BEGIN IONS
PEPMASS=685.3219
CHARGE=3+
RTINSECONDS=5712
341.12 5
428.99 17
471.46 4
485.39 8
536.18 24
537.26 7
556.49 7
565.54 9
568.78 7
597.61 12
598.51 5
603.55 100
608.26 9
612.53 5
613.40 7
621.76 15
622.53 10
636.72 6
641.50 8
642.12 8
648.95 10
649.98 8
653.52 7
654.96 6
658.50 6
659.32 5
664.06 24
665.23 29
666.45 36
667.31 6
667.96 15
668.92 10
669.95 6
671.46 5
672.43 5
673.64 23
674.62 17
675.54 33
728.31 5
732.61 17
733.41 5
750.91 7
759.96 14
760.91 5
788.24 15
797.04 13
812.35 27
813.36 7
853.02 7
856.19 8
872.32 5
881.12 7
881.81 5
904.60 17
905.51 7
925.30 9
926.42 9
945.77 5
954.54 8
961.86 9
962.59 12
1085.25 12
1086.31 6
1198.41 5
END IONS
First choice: MDSQEHKIC[Carbamidomethyl]LFEGANFK [99%]
PTMs: carbamidomethylation on C9
Elemental formula: C89H136N24O28S2
Matched intensity: 48%
Cleavages seen: 13 of 16
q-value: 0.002
From protein: Beta-crystallin B1 (Crybb1, P02523)
Position in protein: 142-158
Protein's organism: Rattus norvegicus
Residues the ladder does not order: S3-Q4, A14-F16
Peak identities:
- 485.39: b8++
- 536.18: y5
- 537.26: y5 isotope
- 565.54: b9++
- 603.55: y15+++
- 621.76: b10++
- 664.06: y11++
- 665.23: y6
- 728.31: b6
- 732.61: y12++
- 759.96: b12++
- 788.24: b13++
- 797.04: y13++
- 812.35: y7
- 813.36: y7 isotope
- 856.19: b7
- 904.60: y15++
- 925.30: y8
- 954.54: b16++
- 961.86: y16++
- 1198.41: y10

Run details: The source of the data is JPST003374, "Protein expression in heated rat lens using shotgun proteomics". The study asks how slightly raised temperature affects lens proteins, as a possible factor in nuclear cataract. Rat lenses were cultured at a normal temperature (35.0 °C) or a slightly warmer one (37.5 °C) and compared by label-free shotgun proteomics with spectral counting and Gene Ontology analysis. Sample conditions: material: lens. The digesting enzyme was trypsin. Acquired on LTQ Orbitrap with CID. Fragment tolerance: 0.5 m/z.